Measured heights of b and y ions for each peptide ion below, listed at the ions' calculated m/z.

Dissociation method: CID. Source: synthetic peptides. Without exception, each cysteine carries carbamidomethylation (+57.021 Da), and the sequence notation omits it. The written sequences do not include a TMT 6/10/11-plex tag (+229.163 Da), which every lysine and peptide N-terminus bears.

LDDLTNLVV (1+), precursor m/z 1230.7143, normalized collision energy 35
458.2812 = 600 = b_2
573.3082 = 1899 = b_3
686.3922 = 700 = b_4
787.4399 = 800 = b_5
901.4828 = 2700 = b_6
1014.5669 = 7100 = b_7
1113.6353 = 10000 = b_8

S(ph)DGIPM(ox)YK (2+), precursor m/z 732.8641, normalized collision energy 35
376.2757 = 3000 = y_1
392.2173 = 200 = y_4²⁺
397.1686 = 600 = b_1
512.1955 = 3301 = b_2
534.7835 = 100 = y_7²⁺
539.3391 = 1000 = y_2
569.2170 = 700 = b_3
682.3010 = 9600 = b_4
686.3745 = 400 = y_3
783.4272 = 10000 = y_4
896.5113 = 400 = y_5
926.3892 = 400 = b_6
953.5328 = 3799 = y_6
1068.5597 = 600 = y_7
1089.4525 = 800 = b_7

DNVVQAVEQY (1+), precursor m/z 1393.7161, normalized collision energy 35
459.2401 = 1100 = b_2
558.3085 = 2800 = b_3
657.3769 = 3999 = b_4
785.4355 = 6699 = b_5
856.4726 = 8799 = b_6
955.5410 = 10000 = b_7
1049.5262 = 200 = y_9
1084.5836 = 8501 = b_8
1212.6422 = 9302 = b_9

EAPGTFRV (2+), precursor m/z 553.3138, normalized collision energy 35
359.2128 = 3845 = b_1
430.2499 = 4614 = b_2
494.7743 = 10000 = b_7²⁺
522.3035 = 1538 = y_4
584.3242 = 769 = b_4
676.3777 = 4614 = y_6
685.3718 = 3076 = b_5
747.4148 = 3845 = y_7
832.4402 = 2307 = b_6

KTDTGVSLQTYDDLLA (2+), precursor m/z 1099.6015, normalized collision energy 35
587.4281 = 200 = b_1
630.8818 = 200 = b_8²⁺
694.9111 = 900 = b_9²⁺
745.4349 = 400 = b_10²⁺
803.5027 = 1500 = b_3
826.9666 = 400 = b_11²⁺
884.4801 = 2700 = b_12²⁺
904.5504 = 200 = b_4
941.9935 = 10000 = b_13²⁺
961.5718 = 200 = b_5
998.5356 = 5200 = b_14²⁺
1055.0776 = 5200 = b_15²⁺
1060.6403 = 900 = b_6
1147.6724 = 300 = b_7
1260.7563 = 500 = b_8
1388.8149 = 600 = b_9
1395.7002 = 100 = y_13
1489.8627 = 200 = b_10